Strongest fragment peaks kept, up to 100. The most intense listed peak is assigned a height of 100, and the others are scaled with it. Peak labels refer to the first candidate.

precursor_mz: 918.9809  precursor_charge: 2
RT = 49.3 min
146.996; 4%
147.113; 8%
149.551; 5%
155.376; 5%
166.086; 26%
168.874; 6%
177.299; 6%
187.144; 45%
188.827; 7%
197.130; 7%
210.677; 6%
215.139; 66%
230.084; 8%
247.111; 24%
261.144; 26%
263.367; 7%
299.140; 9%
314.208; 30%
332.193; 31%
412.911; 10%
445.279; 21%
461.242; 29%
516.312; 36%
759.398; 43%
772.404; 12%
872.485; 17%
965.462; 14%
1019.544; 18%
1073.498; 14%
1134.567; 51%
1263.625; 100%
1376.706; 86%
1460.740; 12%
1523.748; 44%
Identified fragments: 1263.625 -> y11, 1376.706 -> y12, 215.139 -> b2, 1134.567 -> y10, 187.144 -> a2, 1523.748 -> y13, 759.398 -> y7, 516.312 -> y5, 332.193 -> y3, 314.208 -> b3, 461.242 -> b4, 247.111 -> internal VM[+15.9949], 445.279 -> y4, 1019.544 -> y9, 872.485 -> y8, 965.462 -> b8, 147.113 -> y1, 197.130 -> b2-H2O
Best match: TLVM[+15.9949]LEDFLNEALANK - 0.99
PTMs: oxidation on M4
Chemical formula: C81H133N19O27S
Theoretical neutral mass: 1835.9339 Da
Error: +7.3 ppm
Explained intensity: 80%
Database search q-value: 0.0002
Precursor neutral mass: 1835.947 Da
Order not fixed by the main ion series: T1-L2, N10-E11, A14-N15

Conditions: The sample originates from Arabidopsis thaliana. Enzyme used for proteolysis: trypsin.